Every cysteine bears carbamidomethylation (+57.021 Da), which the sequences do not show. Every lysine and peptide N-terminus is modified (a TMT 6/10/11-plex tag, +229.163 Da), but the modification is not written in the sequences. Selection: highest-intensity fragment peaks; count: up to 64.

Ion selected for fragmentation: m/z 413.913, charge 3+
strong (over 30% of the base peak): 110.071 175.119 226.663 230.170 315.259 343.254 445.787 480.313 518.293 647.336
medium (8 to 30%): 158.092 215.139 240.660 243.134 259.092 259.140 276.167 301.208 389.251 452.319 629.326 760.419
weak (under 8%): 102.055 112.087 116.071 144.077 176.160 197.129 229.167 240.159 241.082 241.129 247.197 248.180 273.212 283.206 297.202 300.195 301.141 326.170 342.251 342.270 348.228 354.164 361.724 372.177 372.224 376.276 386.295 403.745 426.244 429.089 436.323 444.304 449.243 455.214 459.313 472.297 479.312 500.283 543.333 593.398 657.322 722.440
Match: IHLEELTR
Match confidence: high, 99%
Mods: only the fixed ones
Intensity explained: 76%
Bonds covered: 7 of 7
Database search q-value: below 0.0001
Source protein: Xaa-Pro dipeptidase (Pepd, Q5I0D7)
Species: Rattus norvegicus
Observed mass: 1238.717 Da
Order taken from the database: none
Peak annotations: 102.055 imm(E), 110.071 imm(H), 112.087 imm(R-NH3), 158.092 y1-NH3+, 175.119 y1+, 197.129 int. LT-H2O, 215.139 int. LT, 230.170 whole tag, 240.660 b2++, 241.082 int. EE-H2O, 243.134 int. LE, 259.092 int. EE, 259.140 y2-NH3+, 276.167 y2+, 297.202 b3++, 315.259 a1+, 343.254 b1+, 354.164 int. LEE-H2O, 361.724 b4++, 372.177 int. LEE, 372.224 y3-NH3+, 389.251 y3+, 426.244 b5++, 449.243 y7++, 452.319 a2+, 480.313 b2+, 500.283 y4-H2O+, 518.293 y4+, 593.398 b3+, 629.326 y5-H2O+, 647.336 y5+, 722.440 b4+, 760.419 y6+

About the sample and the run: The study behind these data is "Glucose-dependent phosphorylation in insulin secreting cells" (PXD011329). The biological source of the sample is Rattus norvegicus. Sample details: strain: INS-1E; material: cell lysate; medium: Krebs-Ringer bicarbonate HEPES buffer; multiplexed conditions: high glucose 16.7 mM and low glucose 2.5 mM at 5, 30 and 60 min. Protein digestion was performed with trypsin. Analysis was carried out on LTQ Orbitrap Elite.